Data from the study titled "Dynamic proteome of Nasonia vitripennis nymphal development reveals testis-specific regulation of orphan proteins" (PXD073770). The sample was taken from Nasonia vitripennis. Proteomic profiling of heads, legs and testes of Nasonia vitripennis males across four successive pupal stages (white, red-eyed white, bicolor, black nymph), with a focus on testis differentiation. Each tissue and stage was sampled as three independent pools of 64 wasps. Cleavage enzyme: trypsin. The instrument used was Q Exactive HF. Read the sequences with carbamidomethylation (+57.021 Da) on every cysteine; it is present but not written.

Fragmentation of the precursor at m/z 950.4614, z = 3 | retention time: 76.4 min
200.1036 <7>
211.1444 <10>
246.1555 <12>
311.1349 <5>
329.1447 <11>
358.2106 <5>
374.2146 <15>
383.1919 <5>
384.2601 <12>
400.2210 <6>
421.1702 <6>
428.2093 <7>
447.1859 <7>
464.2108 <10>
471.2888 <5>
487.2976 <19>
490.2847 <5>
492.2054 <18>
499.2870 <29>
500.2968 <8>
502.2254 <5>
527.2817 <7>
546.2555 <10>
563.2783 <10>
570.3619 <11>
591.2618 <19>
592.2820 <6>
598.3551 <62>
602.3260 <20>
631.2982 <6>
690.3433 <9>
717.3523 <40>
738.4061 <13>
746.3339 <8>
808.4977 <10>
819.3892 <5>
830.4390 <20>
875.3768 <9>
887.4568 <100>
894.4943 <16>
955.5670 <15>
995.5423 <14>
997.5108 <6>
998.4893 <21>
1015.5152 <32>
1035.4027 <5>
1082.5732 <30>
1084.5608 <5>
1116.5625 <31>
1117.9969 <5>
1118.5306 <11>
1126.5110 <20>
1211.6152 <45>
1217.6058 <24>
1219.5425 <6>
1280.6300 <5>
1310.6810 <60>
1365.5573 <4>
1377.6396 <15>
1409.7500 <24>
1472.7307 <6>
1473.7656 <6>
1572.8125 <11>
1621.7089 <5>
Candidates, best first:
  VDKGVVPLFGTDDECTTQGLDDLQAR [0.99]
Molecular formula: C120H193N33O45S; Calculated mass: 2848.3549 Da; Precursor error: +2.6 ppm; Matched intensity: 57%; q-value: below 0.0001; Protein's organism: Nasonia vitripennis
Peak labels:
y2	246.1555
y3	374.2146
y4	487.2976
y5	602.3260
y6	717.3523
y7	830.4390
y8	887.4568
y9	1015.5152
y10	1116.5625
y11	1217.6058
y12	1377.6396
y14	1621.7089
y20²⁺	1126.5110
b4	400.2210
b5	499.2870
b6	598.3551
b8	808.4977
b9	955.5670
b14	1472.7307
y9-H2O	997.5108
y9-NH3	998.4893
y20-NH3²⁺	1117.9969
b4-NH3	383.1919
a5	471.2888
a6	570.3619
PL internal	211.1444
PLF internal	358.2106
KGVV internal	384.2601
FGTD internal	421.1702
Likely also present: AGAEYVVESTGVFTTIEK [z=2] - b3 200.1036, b4 329.1447, y4 490.2847, b5 492.2054, b7 690.3433, y6 738.4061, b8 819.3892, y8 894.4943, y9 995.5423, y10 1082.5732, y11 1211.6152, y12 1310.6810, y13 1409.7500, y14 1572.8125